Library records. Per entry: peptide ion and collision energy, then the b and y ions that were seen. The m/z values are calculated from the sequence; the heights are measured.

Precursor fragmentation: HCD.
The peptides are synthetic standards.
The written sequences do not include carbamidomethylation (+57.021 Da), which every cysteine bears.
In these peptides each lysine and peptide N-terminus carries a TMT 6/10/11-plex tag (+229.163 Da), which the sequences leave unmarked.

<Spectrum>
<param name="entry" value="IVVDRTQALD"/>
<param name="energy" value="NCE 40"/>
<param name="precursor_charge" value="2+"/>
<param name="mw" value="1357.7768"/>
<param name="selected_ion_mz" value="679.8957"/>
<mzs>343.2543 656.4180 703.3734 442.3227 541.3911 1016.5371 521.3163 556.8349 613.3770 406.7632 917.4687 1041.6254 247.1288 457.2870 818.4003 913.5668 1112.6625 134.0448</mzs>
<intensities>100 75 74 69 58 52 38 38 27 23 20 18 15 10 9 7 5 4</intensities>
<annotation>"b1" "b4" "y6" "b2" "b3" "y9" "b7++" "b8++" "b9++" "b5++" "y8" "b7" "y2" "b6++" "y7" "b6" "b8" "y1"</annotation>
</Spectrum>

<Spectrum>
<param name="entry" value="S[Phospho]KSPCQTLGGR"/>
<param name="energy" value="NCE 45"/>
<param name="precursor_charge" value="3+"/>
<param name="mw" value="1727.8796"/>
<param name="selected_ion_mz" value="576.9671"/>
<mzs>175.1190 888.4356 289.1619 402.2459 503.2936 631.3522 975.4677 791.3829 666.8664 397.1686 232.1404 421.2329 377.7169 396.1951</mzs>
<intensities>100 68 43 37 35 28 24 21 15 12 10 7 5 5</intensities>
<annotation>"y1" "y8" "y3" "y4" "y5" "y6" "y9" "y7" "y10++" "b1" "y2" "b3++" "b2++" "y7++"</annotation>
</Spectrum>

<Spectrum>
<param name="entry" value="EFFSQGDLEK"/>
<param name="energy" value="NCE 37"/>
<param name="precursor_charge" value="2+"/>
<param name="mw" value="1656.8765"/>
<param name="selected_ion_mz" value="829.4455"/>
<mzs>359.2128 506.2812 376.2757 618.4024 1040.4886 653.3496 790.4508 505.3183 1005.5414 740.3817 868.4402 1153.5728 1152.6099 1282.6154 1299.6782 733.4293 918.5094 925.4617</mzs>
<intensities>100 65 63 55 50 40 31 27 24 23 15 14 11 11 11 10 9 7</intensities>
<annotation>"b1" "b2" "y1" "y3" "b7" "b3" "y5" "y2" "y7" "b4" "b5" "b8" "y8" "b9" "y9" "y4" "y6" "b6"</annotation>
</Spectrum>